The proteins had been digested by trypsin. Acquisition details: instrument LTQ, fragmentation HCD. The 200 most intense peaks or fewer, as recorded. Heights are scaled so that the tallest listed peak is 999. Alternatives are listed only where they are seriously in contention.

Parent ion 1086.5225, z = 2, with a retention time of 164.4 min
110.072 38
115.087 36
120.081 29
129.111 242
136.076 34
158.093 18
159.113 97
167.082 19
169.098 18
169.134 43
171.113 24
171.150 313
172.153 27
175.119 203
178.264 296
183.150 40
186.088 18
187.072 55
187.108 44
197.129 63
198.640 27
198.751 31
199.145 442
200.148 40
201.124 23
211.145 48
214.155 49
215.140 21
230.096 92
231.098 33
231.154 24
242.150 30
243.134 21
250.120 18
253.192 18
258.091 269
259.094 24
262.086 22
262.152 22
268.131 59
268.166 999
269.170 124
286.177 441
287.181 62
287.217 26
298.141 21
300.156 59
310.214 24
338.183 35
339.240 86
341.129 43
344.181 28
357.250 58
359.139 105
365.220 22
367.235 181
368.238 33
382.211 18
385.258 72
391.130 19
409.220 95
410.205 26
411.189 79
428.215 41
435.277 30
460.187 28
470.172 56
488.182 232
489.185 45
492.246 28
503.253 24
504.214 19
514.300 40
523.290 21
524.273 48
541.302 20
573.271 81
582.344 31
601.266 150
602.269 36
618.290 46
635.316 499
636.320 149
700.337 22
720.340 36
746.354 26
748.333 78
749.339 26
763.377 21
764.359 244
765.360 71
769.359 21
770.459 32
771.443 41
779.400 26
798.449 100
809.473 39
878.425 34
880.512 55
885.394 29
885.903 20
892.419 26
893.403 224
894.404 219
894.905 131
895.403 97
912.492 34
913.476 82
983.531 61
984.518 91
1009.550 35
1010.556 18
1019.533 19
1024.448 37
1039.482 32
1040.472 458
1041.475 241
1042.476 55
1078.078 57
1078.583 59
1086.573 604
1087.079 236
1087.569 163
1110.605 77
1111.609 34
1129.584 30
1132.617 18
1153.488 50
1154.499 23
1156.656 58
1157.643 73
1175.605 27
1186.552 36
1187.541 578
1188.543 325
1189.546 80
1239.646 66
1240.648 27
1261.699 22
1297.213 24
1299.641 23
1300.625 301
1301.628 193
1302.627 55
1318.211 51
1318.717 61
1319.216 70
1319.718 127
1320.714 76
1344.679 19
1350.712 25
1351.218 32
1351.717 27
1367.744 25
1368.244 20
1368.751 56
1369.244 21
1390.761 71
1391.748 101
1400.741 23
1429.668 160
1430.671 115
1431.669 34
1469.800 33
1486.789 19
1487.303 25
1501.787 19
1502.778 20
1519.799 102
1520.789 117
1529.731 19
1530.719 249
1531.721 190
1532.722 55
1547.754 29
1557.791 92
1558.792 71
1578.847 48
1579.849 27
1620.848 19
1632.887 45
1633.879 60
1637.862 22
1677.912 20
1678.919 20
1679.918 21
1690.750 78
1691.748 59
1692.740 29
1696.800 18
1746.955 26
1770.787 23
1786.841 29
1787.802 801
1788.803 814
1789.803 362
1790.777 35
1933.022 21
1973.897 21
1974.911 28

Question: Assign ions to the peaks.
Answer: 175.12 y(1) +R, 338.18 y(2) +Y, 409.22 y(3) +A, 635.32 y(5) +PE, 764.36 y(6) +Q(deam), 893.40 y(7) +E, 1040.47 y(8) +F, 1187.54 y(9) +F, 1300.63 y(10) +L, 1429.67 y(11) +E, 1530.72 y(12) +T, 1690.75 y(13) +C(cam), 1787.80 y(14) +P, 1973.90 y(16) +SV, 199.15 b(2) +VV, 286.18 b(3) +S, 158.09 y(1)-17, 618.29 y(5)-17, 746.35 y(6)-18, 1770.79 y(14)-17, 885.39 y(14)-18^2+, 268.17 b(3)-18, 367.24 b(4)-18, 171.15 a(2), 159.11 internal VS-28, 169.10 internal VS-18, 169.13 internal VP-28, 187.11 internal VS, 197.13 internal VP, 215.14 internal EL-28, 230.10 internal PC(cam)-28, 231.10 internal TE, 243.13 internal EL, 258.09 internal PC(cam), 259.09 internal EQ(deam), 262.09 internal C(cam)T, 298.14 internal PEA, 341.13 internal PC(cam)T-18, 344.18 internal TEL, 359.14 internal PC(cam)T, 391.13 internal C(cam)TE, 488.18 internal PC(cam)TE, 504.21 internal C(cam)TEL, 601.27 internal PC(cam)TEL, 748.33 internal PC(cam)TELF, 120.08 F immonium, 136.08 Y immonium, 172.15 a(2) iso1, 200.15 b(2) iso1, 269.17 b(3)-18 iso1, 287.18 b(3) iso1, 368.24 b(4)-18 iso1, 489.19 internal PC(cam)TE iso1, 602.27 internal PC(cam)TEL iso1, 636.32 y(5) iso1, 749.34 internal PC(cam)TELF iso1, 765.36 y(6) iso1, 885.90 y(14)-18^2+ iso1, 894.40 y(7) iso1, 895.40 y(7) iso2, 1041.48 y(8) iso1, 1042.48 y(8) iso2, 1188.54 y(9) iso1, 1189.55 y(9) iso2, 1301.63 y(10) iso1, 1302.63 y(10) iso2, 1430.67 y(11) iso1, 1431.67 y(11) iso2, 1531.72 y(12) iso1, 1532.72 y(12) iso2, 1691.75 y(13) iso1, 1692.74 y(13) iso2, 1788.80 y(14) iso1, 1789.80 y(14) iso2, 1974.91 y(16) iso1

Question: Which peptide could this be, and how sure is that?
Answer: VVSVPC(cam)TELFFEQ(deam)PEAYR
Confidence: secure

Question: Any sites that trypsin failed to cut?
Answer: None were missed.